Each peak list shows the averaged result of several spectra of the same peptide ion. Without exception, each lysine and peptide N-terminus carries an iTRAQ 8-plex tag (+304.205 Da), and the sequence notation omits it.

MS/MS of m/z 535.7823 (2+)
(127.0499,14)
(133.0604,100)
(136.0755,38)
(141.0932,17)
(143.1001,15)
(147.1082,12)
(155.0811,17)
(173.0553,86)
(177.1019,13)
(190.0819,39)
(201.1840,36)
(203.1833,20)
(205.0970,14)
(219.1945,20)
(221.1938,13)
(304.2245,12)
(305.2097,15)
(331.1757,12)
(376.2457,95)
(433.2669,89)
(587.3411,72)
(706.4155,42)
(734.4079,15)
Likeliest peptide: AGPGFFGN
Posterior probability: 0.99
Next best: -
Modified residues: only the fixed ones
Chemical formula: C43[13C]7H71N12[15N]O13
Monoisotopic mass: 1069.5499 Da
Bonds covered: 6 of 7
Protein: Porphobilinogen deaminase, chloroplastic (HEMC, Q43316)
Protein's organism: Arabidopsis thaliana
Assignments:
m/z 133.0604: y1
m/z 376.2457: b1
m/z 433.2669: b2
m/z 173.0553: y2-NH3
m/z 587.3411: b4
m/z 706.4155: a5
m/z 190.0819: y2
m/z 155.0811: internal GP
m/z 305.2097: tag ion
m/z 734.4079: b5
m/z 205.0970: internal GF
m/z 177.1019: internal GF-CO

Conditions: The biological source of the sample is Arabidopsis thaliana. Fragmentation technique: HCD.